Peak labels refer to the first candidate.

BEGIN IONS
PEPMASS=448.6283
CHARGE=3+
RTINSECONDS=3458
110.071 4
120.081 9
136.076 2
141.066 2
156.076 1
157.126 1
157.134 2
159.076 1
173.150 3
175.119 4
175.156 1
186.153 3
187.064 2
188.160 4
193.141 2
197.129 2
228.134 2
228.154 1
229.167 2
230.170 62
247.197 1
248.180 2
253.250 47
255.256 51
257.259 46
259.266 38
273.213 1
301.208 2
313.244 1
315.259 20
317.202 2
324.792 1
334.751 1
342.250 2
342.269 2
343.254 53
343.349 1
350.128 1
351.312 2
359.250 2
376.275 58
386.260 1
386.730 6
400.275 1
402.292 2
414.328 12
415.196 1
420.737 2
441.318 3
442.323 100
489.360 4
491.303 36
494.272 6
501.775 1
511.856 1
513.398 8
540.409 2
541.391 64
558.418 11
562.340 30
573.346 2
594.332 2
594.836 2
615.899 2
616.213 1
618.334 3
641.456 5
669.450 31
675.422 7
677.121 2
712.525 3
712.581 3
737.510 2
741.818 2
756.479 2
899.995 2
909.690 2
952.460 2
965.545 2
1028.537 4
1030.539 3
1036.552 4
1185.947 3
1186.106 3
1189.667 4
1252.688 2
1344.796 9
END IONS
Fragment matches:
y1 +K[+229.1629]: 376.275
y2 +D: 491.303
y3 +A: 562.340
y4 +L: 675.422
b1 +[+229.1629]-L: 343.254
b2 +V: 442.323
b3 +V: 541.391
b4 +Q: 669.450
y1-NH3: 359.250
a1: 315.259
a2: 414.328
a3: 513.398
a4: 641.456
int(VQ): 228.134
intact tag: 230.170
Peptide: [+229.1629]-LVVQLADK[+229.1629]
Confidence in the match: almost certain
PTMs: a TMT 6/10/11-plex tag on the N-terminus and a TMT 6/10/11-plex tag on K8
Elemental formula: C56[13C]8H112N12[15N]2O16
Calculated monoisotopic mass: 1342.8590 Da
Intensity explained: 58%
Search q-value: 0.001
Protein match: Proteasome subunit alpha type-6 (KIW84_060180, A0A9D4W288)
Location: 138-145
Species: Pisum sativum
Order taken from the database: none

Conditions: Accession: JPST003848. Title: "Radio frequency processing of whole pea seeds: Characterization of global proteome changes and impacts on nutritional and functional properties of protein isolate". organism=Lathyrus oleraceus subsp. oleraceus. Sample conditions: material: seed protein isolate. The digest was prepared with trypsin. Spectrometer: Q Exactive.